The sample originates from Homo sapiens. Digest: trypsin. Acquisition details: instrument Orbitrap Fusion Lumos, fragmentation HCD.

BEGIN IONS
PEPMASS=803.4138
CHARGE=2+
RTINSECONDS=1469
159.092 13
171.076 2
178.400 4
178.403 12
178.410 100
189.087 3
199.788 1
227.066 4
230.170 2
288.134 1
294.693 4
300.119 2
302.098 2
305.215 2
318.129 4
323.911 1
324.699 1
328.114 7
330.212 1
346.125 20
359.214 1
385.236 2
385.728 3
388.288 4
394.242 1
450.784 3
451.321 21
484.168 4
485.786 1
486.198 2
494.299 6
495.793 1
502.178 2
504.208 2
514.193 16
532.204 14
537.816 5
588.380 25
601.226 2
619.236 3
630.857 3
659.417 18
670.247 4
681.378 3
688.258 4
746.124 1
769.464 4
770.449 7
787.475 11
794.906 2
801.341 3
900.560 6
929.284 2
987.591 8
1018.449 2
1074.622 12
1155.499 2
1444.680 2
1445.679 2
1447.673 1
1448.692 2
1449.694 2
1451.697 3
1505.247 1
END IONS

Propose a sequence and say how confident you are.
#1 (ac)-SDTWSSIQAHK(tmtpro) (99%)

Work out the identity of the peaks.
  159.092 immonium W
  227.066 b2-H2O+
  288.134 int(TW)
  305.215 intact tag
  318.129 a3+
  328.114 b3-H2O+
  346.125 b3+
  450.784 y5++
  451.321 y1+
  485.786 y6-NH3++
  494.299 y6++
  504.208 a4+
  514.193 b4-H2O+
  532.204 b4+
  537.816 y7++
  588.380 y2+
  601.226 b5-H2O+
  619.236 b5+
  630.857 y8++
  659.417 y3+
  681.378 y9++
  688.258 b6-H2O+
  769.464 y4-H2O+
  770.449 y4-NH3+
  787.475 y4+
  794.906 parent-NH3++
  801.341 b7-H2O+
  900.560 y5+
  987.591 y6+
  1018.449 b9+
  1074.622 y7+
  1155.499 b10+

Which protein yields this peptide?
N(6)-adenosine-methyltransferase catalytic subunit METTL3 (METTL3, Q86U44), residues 2 to 12.

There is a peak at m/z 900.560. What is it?
The annotation at m/z 900.560 is y5+, which stands for the last 5 residues (IQAHK), charge 1+.